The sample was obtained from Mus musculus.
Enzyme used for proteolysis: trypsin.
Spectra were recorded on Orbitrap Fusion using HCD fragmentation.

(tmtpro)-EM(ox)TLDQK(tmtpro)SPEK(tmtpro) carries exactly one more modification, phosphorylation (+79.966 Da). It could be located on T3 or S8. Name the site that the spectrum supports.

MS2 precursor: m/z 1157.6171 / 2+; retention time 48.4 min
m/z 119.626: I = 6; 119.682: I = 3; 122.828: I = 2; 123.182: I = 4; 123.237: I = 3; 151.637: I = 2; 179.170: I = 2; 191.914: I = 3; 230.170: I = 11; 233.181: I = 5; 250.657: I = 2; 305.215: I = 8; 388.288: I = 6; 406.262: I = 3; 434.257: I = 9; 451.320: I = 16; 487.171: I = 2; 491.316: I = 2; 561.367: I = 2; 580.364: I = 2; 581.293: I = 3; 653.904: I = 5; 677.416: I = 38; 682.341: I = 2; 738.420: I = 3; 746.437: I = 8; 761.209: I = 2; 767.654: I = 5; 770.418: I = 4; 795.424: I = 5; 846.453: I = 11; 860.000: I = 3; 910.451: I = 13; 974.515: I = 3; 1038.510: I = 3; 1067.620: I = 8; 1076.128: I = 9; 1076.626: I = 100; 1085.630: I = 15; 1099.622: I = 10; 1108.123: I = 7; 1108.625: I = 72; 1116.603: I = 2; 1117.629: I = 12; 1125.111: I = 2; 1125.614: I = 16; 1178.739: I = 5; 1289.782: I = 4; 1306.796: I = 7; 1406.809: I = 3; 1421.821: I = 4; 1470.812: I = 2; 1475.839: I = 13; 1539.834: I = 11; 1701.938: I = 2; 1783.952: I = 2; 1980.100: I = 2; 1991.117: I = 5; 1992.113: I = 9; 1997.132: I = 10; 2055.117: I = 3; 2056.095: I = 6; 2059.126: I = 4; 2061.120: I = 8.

Fits S8, not T3: b4 at 795.424, b5 at 910.451 and b6 at 1038.510. The modification lies on S8, hence (tmtpro)-EM(ox)TLDQK(tmtpro)S(ph)PEK(tmtpro).

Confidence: firm
Assignments: 305.215 [intact tag], 406.262 [a1], 434.257 [b1], 451.320 [y1], 580.364 [y2], 581.293 [b2], 653.904 [y6-H3PO4^2], 677.416 [y3], 682.341 [b3], 746.437 [y4-H3PO4], 770.418 [b8-H3PO4^2], 795.424 [b4], 846.453 [b5-CH4SO], 910.451 [b5], 974.515 [b6-CH4SO], 1038.510 [b6], 1108.625 [p-H3PO4^2], 1125.614 [p-CH4SO^2], 1178.739 [y5-H3PO4], 1306.796 [y6-H3PO4], 1406.809 [b7-CH4SO], 1421.821 [y7-H3PO4], 1470.812 [b7], 1539.834 [b8-H3PO4]